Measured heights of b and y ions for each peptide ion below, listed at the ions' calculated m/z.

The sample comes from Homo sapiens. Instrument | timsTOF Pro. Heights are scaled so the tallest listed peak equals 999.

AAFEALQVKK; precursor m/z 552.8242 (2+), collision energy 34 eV
290.15 675 b3
374.28 999 y3
502.33 918 y4
615.42 603 y5
686.46 702 y6
815.50 792 y7
962.57 666 y8

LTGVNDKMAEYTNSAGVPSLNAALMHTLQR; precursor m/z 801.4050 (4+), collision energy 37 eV
517.31 495 y4
530.26 789 b10++
634.35 798 y11++
726.39 798 y13++
839.96 999 y16++
883.47 831 y17++
898.49 772 y7
969.53 260 y8
1059.51 546 b10

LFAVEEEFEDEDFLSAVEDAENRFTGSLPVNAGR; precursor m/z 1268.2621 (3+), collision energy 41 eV
417.22 359 y4
613.34 736 y6
813.46 806 y8
818.39 841 b7
852.43 999 y16++
966.48 421 y18++
1045.52 929 y20++
1094.50 639 b9
1622.24 596 y29++

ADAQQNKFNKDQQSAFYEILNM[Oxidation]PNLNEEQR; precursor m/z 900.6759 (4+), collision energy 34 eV
303.18 93 y2
432.22 390 y3
500.25 357 y8++
514.23 471 b5
561.26 134 y4
630.79 564 y10++
630.80 345 b11++
675.31 81 y5
758.86 999 b13++
788.39 77 y6
837.90 410 b15++
911.43 430 b16++
999.49 475 y8
1057.48 634 b18++
1114.02 268 b19++
1146.52 227 y9
1170.55 305 y19++
1170.57 288 b20++
1260.56 89 y10

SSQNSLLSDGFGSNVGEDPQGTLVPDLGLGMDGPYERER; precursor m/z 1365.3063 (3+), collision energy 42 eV
453.73 852 y7++
661.81 496 y11++
690.32 999 y12++
804.38 867 y14++
852.90 720 y15++
1021.47 573 y8
1038.01 829 y19++
1479.70 457 y28++
1493.69 186 b15

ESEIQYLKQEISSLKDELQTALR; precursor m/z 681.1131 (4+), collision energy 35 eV
288.20 326 y2
359.24 392 y3
459.21 298 b4
460.29 524 y4
588.35 226 y5
637.36 999 y11++
680.88 480 y12++
830.47 61 y7
865.97 215 y15++
945.50 458 y8
946.49 309 b16++
1068.09 425 y18++
1073.59 447 y9
1186.68 232 y10